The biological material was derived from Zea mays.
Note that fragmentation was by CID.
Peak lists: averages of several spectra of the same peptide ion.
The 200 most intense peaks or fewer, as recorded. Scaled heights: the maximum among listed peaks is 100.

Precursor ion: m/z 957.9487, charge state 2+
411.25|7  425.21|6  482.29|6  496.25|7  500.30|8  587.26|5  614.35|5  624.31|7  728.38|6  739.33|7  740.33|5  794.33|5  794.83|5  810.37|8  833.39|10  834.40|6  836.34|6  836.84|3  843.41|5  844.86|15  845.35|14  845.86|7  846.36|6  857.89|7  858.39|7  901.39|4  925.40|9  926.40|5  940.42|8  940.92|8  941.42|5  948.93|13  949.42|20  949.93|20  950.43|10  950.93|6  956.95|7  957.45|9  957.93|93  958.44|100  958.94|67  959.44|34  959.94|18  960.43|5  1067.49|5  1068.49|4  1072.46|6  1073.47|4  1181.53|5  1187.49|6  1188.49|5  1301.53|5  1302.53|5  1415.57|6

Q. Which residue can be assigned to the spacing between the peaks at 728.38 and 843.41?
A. For a gap of 115.03, the match is aspartate (D), with residue mass 115.03.

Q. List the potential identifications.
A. LLTTANNDFDADQAMFK
Match probability: 0.99

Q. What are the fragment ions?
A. 425.21: y3; 496.25: y4; 624.31: y5; 739.33: y6; 810.37: y7; 925.40: y8; 1072.46: y9; 1187.49: y10; 1301.53: y11; 1415.57: y12; 794.33: y14²⁺; 844.86: y15²⁺; 901.39: y16²⁺; 500.30: b5; 614.35: b6; 728.38: b7; 843.41: b8; 836.34: y15-NH3²⁺; 411.25: b4-H2O; 482.29: b5-H2O; 948.93: prec-H2O²⁺; 949.42: prec-NH3²⁺; 957.93: prec²⁺; 740.33: y6 M+1; 794.83: y14²⁺ M+1; 836.84: y15-NH3²⁺ M+1; 845.35: y15²⁺ M+1; 845.86: y15²⁺ M+2; 846.36: y15²⁺ M+3; 926.40: y8 M+1; 949.93: prec-NH3²⁺ M+1; 950.43: prec-NH3²⁺ M+2; 950.93: prec-NH3²⁺ M+3; 958.44: prec²⁺ M+1; 958.94: prec²⁺ M+2; 959.44: prec²⁺ M+3; 1073.47: y9 M+1; 1188.49: y10 M+1; 1302.53: y11 M+1

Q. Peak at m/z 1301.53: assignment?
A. m/z 1301.53 = y11; the last 11 residues (NDFDADQAMFK), charge 1+.